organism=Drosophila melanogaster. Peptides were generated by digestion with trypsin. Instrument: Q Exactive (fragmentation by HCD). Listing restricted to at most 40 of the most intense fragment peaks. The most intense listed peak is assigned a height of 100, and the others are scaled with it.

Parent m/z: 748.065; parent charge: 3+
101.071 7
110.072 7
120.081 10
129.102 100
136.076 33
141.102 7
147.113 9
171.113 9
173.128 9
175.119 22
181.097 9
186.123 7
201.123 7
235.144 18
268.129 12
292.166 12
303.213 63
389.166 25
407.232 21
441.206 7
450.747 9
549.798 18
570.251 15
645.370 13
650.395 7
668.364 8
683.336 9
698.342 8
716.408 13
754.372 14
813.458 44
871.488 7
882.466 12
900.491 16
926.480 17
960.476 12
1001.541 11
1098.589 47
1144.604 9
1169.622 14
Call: VYKPGTGQEIAPTSPAGGLDKR
Match confidence: 0.99
Modified residues: none
Formula: C98H160N28O32
Calculated mass: 2241.1753 Da
Bond coverage: 11 of 21
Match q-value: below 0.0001
Protein match: Transcription factor (stwl, Q24156)
Position in protein: 725-746
Organism: Drosophila melanogaster
Neutral mass: 2241.173 Da
Interpreted peaks:
101.071 7 immonium Q
110.072 7 unassigned
120.081 10 unassigned
129.102 100 unassigned
136.076 33 immonium Y
141.102 7 unassigned
147.113 9 unassigned
171.113 9 internal GL
173.128 9 unassigned
175.119 22 y_1
181.097 9 unassigned
186.123 7 unassigned
201.123 7 unassigned
235.144 18 a_2
268.129 12 unassigned
292.166 12 internal YK
303.213 63 y_2
389.166 25 unassigned
407.232 21 y_8^2
441.206 7 internal PGTGQ
450.747 9 y_9^2
549.798 18 y_11^2
570.251 15 internal PGTGQE
645.370 13 y_6
650.395 7 unassigned
668.364 8 unassigned
683.336 9 unassigned
698.342 8 unassigned
716.408 13 y_7
754.372 14 unassigned
813.458 44 y_8
871.488 7 unassigned
882.466 12 y_9-H2O
900.491 16 y_9
926.480 17 y_19^2
960.476 12 b_9
1001.541 11 y_10
1098.589 47 y_11
1144.604 9 b_11
1169.622 14 y_12